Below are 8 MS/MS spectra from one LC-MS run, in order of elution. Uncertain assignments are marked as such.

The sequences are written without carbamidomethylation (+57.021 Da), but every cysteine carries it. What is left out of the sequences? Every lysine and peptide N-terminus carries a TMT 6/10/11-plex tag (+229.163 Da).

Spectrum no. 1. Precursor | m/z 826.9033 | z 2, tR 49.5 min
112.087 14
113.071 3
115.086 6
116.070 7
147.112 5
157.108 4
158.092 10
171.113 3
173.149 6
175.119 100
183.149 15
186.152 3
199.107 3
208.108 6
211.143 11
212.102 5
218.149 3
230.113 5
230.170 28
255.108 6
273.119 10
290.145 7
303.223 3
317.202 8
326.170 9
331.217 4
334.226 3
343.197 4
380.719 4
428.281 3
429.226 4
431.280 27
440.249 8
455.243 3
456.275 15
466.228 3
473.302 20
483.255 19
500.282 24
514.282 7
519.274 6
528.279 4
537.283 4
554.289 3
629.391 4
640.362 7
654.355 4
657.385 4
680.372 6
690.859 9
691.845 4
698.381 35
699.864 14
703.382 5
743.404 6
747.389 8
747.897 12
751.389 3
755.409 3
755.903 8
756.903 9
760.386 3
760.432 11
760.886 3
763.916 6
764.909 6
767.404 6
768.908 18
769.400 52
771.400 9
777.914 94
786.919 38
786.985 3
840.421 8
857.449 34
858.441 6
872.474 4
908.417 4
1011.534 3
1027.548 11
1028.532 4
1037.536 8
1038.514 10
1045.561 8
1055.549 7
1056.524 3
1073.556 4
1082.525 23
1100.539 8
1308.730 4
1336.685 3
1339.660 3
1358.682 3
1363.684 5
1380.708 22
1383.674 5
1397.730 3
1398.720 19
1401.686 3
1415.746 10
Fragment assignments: 175.119: y1, 290.145: y2, 500.282: y4, 698.381: y6, 317.202: b1, 473.302: b2, 657.385: b4, 157.108: y1-H2O, 158.092: y1-NH3, 273.119: y2-NH3, 483.255: y4-NH3, 680.372: y6-H2O, 767.404: y7-H3PO4, 1082.525: y10-H3PO4, 456.275: b2-NH3, 640.362: b4-NH3, 771.400: b5-NH3, 857.449: b6-H3PO4, 429.226: b6-H3PO4 2+, 1055.549: b8-H3PO4, 528.279: b8-H3PO4 2+, 1380.708: b11-H3PO4, 690.859: b11-H3PO4 2+, 629.391: a4, 777.914: precursor-H3PO4 2+, 171.113: internal-PT-CO, 183.149: internal-PL-CO, 199.107: internal-PT, 211.143: internal-PL, 326.170: internal-PLD, 112.087: imm(R-NH3), 230.170: cleaved tag
Leading candidate: SRPSMS[+79.9663]PTPLDR (confidence 99%)
Calculated monoisotopic mass: 1651.7956 Da
Error: -2.1 ppm
Species: Homo sapiens

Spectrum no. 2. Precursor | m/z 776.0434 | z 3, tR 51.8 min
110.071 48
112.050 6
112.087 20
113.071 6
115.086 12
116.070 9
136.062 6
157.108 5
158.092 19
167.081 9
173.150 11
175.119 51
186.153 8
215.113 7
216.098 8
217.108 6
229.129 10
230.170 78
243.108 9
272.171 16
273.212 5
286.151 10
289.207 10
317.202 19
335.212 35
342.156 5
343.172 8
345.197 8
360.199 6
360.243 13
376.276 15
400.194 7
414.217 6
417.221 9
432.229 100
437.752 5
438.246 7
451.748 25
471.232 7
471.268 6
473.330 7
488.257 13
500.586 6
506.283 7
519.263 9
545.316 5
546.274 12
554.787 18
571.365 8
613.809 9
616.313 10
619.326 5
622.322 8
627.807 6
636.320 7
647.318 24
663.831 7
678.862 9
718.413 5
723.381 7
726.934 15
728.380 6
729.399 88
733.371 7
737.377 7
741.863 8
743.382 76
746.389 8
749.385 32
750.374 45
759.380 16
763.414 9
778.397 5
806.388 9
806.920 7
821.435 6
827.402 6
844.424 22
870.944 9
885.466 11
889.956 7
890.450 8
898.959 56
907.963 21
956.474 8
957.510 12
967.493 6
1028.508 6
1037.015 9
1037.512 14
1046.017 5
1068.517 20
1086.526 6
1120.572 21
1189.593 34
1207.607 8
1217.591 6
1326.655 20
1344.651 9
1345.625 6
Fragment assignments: 175.119: y1, 360.199: y4, 417.221: y5, 488.257: y6, 616.313: y7, 729.399: y8, 844.424: y9, 957.510: y10, 1120.572: y11, 1207.607: y12, 907.963: y17 2+, 157.108: y1-H2O, 158.092: y1-NH3, 229.129: y2-NH3, 286.151: y3-NH3, 343.172: y4-NH3, 400.194: y5-NH3, 471.232: y6-NH3, 827.402: y9-NH3, 1189.593: y12-H2O, 1326.655: y13-H2O, 663.831: y13-H2O 2+, 898.959: y17-H2O 2+, 956.474: y18-H2O 2+, 414.217: b2-H3PO4, 728.380: b5-H3PO4, 554.787: b8-H3PO4 2+, 636.320: b9-H3PO4 2+, 750.374: b11-H3PO4 2+, 806.920: b12-H3PO4 2+, 870.944: b13-H3PO4 2+, 743.382: precursor-H3PO4 3+, 216.098: internal-SQ, 243.108: internal-AGGG, 471.268: internal-SQVR, 110.071: imm(H), 112.087: imm(R-NH3), 230.170: cleaved tag
Leading candidate: S[+79.9663]N[+0.9840]SQVRHSYIDLQAGGGAR (confidence 90%)
Calculated monoisotopic mass: 2325.1066 Da
Error: +0.8 ppm
Species: Homo sapiens

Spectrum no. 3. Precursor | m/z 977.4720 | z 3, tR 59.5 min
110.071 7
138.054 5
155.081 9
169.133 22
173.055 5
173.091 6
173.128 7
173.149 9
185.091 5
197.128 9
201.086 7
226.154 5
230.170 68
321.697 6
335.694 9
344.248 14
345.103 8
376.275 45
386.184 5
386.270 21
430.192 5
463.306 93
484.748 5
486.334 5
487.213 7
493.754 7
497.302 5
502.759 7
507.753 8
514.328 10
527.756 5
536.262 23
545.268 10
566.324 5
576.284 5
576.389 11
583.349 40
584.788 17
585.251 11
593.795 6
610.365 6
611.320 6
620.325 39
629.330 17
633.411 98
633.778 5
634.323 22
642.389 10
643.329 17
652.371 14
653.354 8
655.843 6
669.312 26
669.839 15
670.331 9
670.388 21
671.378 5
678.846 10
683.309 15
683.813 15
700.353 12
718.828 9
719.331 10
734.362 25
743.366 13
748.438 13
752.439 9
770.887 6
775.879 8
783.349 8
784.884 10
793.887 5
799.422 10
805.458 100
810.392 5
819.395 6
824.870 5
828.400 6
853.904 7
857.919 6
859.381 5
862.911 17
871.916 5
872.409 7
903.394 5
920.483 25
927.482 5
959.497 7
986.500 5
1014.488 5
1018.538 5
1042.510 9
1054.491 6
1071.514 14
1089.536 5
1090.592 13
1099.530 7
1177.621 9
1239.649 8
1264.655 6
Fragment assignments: 376.275: y1, 463.306: y2, 576.389: y3, 633.411: y4, 748.438: y5, 805.458: y6, 386.270: b1, 514.328: b2, 585.251: b8 2+, 633.778: b9 2+, 683.309: b10 2+, 718.828: b11 2+, 783.349: b12 2+, 959.497: y8-NH3, 497.302: b2-NH3, 583.349: b3-H2O, 335.694: b4-H3PO4 2+, 1014.488: b7-H3PO4, 507.753: b7-H3PO4 2+, 1071.514: b8-H3PO4, 536.262: b8-H3PO4 2+, 584.788: b9-H3PO4 2+, 634.323: b10-H3PO4 2+, 669.839: b11-H3PO4 2+, 734.362: b12-H3PO4 2+, 784.884: b13-H3PO4 2+, 824.870: b13-H2O 2+, 828.400: b14-H3PO4 2+, 871.916: b15-H3PO4 2+, 1042.510: b19-H3PO4 2+, 486.334: a2, 155.081: internal-GP, 169.133: internal-PV-CO, 173.055: internal-GD, 173.091: internal-AE-CO, 185.091: internal-PS, 197.128: internal-PV, 201.086: internal-AE, 230.170: cleaved tag, 683.813: b10 2+ iso1, 719.331: b11 2+ iso1
Leading candidate: RQSS[+79.9663]PSCGPVAETSSIGNGDGISK at M+1 (confidence 65%); else RQS[+79.9663]SPSCGPVAETSSIGNGDGISK at M+1 (confidence 30%)
The peaks do not settle the modification site.
Species: Homo sapiens

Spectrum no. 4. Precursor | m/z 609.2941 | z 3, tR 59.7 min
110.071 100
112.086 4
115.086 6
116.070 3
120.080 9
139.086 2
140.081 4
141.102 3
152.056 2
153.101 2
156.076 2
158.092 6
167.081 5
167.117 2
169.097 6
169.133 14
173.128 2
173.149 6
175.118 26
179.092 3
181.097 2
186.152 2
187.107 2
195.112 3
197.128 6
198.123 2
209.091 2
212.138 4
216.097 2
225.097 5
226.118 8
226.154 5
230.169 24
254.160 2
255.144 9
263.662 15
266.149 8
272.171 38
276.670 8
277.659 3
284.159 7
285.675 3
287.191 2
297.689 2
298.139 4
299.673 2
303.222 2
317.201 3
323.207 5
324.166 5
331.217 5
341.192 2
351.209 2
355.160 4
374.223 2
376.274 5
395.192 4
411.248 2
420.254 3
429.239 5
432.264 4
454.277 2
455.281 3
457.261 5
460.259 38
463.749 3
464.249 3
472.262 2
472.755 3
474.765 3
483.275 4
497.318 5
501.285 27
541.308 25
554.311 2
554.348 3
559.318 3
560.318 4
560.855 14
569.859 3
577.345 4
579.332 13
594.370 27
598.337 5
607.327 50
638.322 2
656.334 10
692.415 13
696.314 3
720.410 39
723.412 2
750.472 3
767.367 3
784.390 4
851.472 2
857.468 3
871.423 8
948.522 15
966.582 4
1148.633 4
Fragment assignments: 175.118: y1, 272.171: y2, 559.318: y5, 331.217: b1, 460.259: b2, 607.327: b3, 720.410: b4, 857.468: b5, 429.239: b5 2+, 158.092: y1-NH3, 254.160: y2-H2O, 255.144: y2-NH3, 341.192: y3-H2O, 454.277: y4-H2O, 541.308: y5-H2O, 656.334: y6-H2O, 784.390: y7-H2O, 871.423: y8-H3PO4, 463.749: b6-H3PO4 2+, 303.222: a1, 432.264: a2, 579.332: a3, 692.415: a4, 110.071: imm(H), 112.086: imm(R-NH3), 120.080: imm(F), 230.169: cleaved tag, 464.249: b6-H3PO4 2+ iso1
Leading candidate: TEFLHS[+79.9663]QN[+0.9840]SLSPR (confidence 45%); else TEFLHS[+79.9663]Q[+0.9840]NSLSPR (confidence 35%); else TEFLHS[+79.9663]QNSLSPR at M+1 (confidence 5%)
The 1 Da shift has two readings: isotope or deamidation.
Species: Homo sapiens

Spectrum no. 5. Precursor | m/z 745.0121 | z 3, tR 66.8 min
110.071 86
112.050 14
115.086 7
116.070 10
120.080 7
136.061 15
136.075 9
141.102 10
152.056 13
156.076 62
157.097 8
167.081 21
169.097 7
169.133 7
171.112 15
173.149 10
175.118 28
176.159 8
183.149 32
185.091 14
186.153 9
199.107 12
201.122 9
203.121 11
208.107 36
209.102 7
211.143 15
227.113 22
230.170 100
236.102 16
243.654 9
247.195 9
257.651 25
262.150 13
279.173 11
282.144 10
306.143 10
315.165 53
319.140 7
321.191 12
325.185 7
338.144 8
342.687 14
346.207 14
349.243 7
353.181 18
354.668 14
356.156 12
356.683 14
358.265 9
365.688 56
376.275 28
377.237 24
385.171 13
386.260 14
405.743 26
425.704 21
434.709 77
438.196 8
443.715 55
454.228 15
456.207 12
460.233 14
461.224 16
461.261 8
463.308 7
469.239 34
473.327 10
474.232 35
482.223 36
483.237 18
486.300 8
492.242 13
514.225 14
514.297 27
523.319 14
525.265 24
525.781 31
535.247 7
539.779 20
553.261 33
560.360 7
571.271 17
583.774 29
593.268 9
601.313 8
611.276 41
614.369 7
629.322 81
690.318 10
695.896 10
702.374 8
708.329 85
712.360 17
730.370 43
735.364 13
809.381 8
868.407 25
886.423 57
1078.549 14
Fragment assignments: 156.076: y1, 227.113: y2, 356.156: y3, 514.225: y5, 611.276: y6, 306.143: y6 2+, 708.329: y7, 354.668: y7 2+, 809.381: y8, 377.237: b1, 514.297: b2, 257.651: b2 2+, 629.322: b3, 315.165: b3 2+, 730.370: b4, 365.688: b4 2+, 209.102: y2-H2O, 338.144: y3-H2O, 593.268: y6-H2O, 690.318: y7-H2O, 356.683: b4-H2O 2+, 886.423: b6-H3PO4, 443.715: b6-H3PO4 2+, 492.242: b7-H3PO4 2+, 349.243: a1, 486.300: a2, 702.374: a4, 157.097: internal-PS-CO, 167.081: internal-PS-H2O, 171.112: internal-TP-CO, 183.149: internal-PL-CO, 185.091: internal-PS, 199.107: internal-TP, 201.122: internal-VT, 211.143: internal-PL, 282.144: internal-PPS, 353.181: internal-PPSA, 385.171: internal-PSAE, 456.207: internal-PSAEA, 482.223: internal-PPSAE, 553.261: internal-PPSAEA, 110.071: imm(H), 120.080: imm(F), 230.170: cleaved tag
Leading candidate: FHDTSS[+79.9663]PLMVTPPSAEAH (confidence 85%); else FHDTS[+79.9663]SPLMVTPPSAEAH (confidence 15%)
The peaks do not settle the modification site.
Calculated monoisotopic mass: 2232.0125 Da
Error: +0.9 ppm
Species: Homo sapiens

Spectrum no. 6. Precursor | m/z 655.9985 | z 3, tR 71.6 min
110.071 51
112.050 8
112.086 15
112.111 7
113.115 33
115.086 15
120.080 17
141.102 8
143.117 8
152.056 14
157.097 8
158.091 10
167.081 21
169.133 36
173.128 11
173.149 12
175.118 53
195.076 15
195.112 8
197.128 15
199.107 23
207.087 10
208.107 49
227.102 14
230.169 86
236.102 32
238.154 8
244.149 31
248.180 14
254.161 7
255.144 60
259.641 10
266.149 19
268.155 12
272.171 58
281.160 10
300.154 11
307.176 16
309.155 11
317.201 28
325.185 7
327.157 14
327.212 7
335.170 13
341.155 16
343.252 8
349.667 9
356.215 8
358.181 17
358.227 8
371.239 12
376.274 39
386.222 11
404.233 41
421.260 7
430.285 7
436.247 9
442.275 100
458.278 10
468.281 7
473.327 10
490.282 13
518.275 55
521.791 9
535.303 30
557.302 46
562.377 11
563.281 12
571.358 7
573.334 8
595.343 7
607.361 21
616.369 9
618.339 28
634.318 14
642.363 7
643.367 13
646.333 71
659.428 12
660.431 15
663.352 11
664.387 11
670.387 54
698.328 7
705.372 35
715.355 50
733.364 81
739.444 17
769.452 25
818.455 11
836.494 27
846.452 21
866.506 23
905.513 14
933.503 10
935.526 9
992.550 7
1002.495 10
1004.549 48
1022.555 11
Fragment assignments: 175.118: y1, 272.171: y2, 371.239: y3, 442.275: y4, 557.302: y5, 670.387: y6, 769.452: y7, 866.506: y8, 317.201: b1, 404.233: b2, 518.275: b3, 646.333: b4, 733.364: b5, 846.452: b6, 158.091: y1-NH3, 254.161: y2-H2O, 255.144: y2-NH3, 935.526: y9-H3PO4, 1022.555: y10-H3PO4, 386.222: b2-H2O, 715.355: b5-H2O, 1002.495: b8-H3PO4, 490.282: a3, 618.339: a4, 705.372: a5, 818.455: a6, 300.154: internal-LDA, 595.343: internal-PVLDAV, 112.086: imm(R-NH3), 230.169: cleaved tag
Leading candidate: SSNQSISS[+79.9663]PVLDAVPR (confidence 70%); else SSNQSIS[+79.9663]SPVLDAVPR (confidence 25%)
The peaks do not settle the modification site.
Species: Homo sapiens

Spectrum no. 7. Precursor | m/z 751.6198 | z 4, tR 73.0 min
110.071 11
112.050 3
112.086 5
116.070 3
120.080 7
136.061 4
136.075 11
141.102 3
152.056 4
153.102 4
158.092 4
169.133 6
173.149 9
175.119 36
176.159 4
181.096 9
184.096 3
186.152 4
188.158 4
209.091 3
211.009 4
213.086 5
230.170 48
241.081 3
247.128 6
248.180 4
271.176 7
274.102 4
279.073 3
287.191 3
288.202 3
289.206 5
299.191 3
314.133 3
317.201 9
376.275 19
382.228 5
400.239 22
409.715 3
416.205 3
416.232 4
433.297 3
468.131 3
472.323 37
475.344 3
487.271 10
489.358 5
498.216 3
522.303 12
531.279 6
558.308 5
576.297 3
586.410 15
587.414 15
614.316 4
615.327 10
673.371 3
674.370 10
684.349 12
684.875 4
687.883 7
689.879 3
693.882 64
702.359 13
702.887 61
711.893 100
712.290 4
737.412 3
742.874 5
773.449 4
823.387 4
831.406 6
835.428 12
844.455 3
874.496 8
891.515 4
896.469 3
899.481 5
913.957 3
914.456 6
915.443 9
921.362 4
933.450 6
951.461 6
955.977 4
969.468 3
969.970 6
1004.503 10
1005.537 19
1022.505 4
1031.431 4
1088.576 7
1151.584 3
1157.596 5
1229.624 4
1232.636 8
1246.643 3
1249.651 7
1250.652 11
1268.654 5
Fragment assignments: 175.119: y1, 522.303: y4, 835.428: y7, 913.957: y16 2+, 287.191: b1, 416.232: b2, 487.271: b3, 558.308: b4, 615.327: b5, 702.359: b6, 158.092: y1-NH3, 684.349: b6-H2O, 112.086: imm(R-NH3), 120.080: imm(F), 230.170: cleaved tag, 914.456: y16 2+ iso1
Leading candidate: GEAAGSPVPT[+79.9663]PPRSPAQEEPTDFLSR at M+1 (confidence 50%); else GEAAGSPVPTPPRS[+79.9663]PAQEEPTDFLSR at M+1 (confidence 15%)
The peaks do not settle the modification site.

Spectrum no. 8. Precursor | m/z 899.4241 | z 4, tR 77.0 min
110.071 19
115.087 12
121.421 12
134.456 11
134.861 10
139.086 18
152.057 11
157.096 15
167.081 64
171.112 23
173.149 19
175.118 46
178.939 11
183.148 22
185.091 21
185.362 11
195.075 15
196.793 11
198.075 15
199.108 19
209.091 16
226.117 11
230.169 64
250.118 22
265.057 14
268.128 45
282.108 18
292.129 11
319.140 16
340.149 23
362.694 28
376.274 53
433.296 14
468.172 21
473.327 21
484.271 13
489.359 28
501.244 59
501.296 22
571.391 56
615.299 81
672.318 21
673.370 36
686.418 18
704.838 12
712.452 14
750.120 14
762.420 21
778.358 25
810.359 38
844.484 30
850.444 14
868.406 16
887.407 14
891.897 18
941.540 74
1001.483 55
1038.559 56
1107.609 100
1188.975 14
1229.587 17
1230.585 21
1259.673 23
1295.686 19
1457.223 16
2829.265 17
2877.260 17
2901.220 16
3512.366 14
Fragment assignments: 175.118: y1, 571.391: y5, 686.418: y6, 844.484: y8, 941.540: y9, 501.296: b2, 1001.483: b7, 501.244: b7 2+, 1229.587: b9, 615.299: b9 2+, 672.318: b11 2+, 810.359: b13 2+, 1107.609: y11-H2O, 1295.686: y13-H2O, 484.271: b2-NH3, 230.169: cleaved tag, 1230.585: b9 iso1
Leading candidate: RDPSSNDIN[+0.9840]GGM[+15.9949]EPT[+79.9663]PSTVSTPSPSADLLGLR (confidence 90%)
Calculated monoisotopic mass: 3593.6759 Da
Error: -2.4 ppm
Species: Homo sapiens

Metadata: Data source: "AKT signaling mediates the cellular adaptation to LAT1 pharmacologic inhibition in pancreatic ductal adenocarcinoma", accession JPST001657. Origin (species): Homo sapiens. Protease used: trypsin. Data were collected on Q Exactive.